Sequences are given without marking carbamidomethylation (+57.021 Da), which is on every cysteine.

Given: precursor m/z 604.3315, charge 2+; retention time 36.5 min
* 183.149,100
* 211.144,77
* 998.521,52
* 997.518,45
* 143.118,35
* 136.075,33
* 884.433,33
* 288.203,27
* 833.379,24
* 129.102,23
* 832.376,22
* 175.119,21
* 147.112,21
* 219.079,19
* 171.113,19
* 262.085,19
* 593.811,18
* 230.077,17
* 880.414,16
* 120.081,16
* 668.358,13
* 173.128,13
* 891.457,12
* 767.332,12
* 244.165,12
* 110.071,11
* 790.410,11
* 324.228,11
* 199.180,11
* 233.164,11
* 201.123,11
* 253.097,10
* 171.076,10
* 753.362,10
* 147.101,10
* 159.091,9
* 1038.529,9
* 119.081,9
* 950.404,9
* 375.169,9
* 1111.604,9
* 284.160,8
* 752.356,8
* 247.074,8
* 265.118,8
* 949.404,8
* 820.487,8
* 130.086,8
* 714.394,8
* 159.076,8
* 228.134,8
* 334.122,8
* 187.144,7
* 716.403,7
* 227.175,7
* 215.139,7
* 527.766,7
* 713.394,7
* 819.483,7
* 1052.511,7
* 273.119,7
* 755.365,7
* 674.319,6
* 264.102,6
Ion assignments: 147.11 is y1 +K, 668.36 is y6, 884.43 is y8 +SE, 997.52 is y9 +I, 211.14 is b2 +PI, 324.23 is b3 +I, 129.10 is y1-18, 130.09 is y1-17, 183.15 is a2, 136.08 is imm Y, 998.52 is y9 13C
Best hit: PIISEYSGTIK (0.99)
Mods: none | Calculated monoisotopic mass: 1206.6496 Da | Precursor mass error: -1.0 ppm | Backbone bonds with an ion: 4 of 10 | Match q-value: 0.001 | Stretches of unproven order: P1-I2, S4-E5, Y6-I10

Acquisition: Digestion was done with trypsin. Note that the data were acquired on Orbitrap Fusion with HCD fragmentation.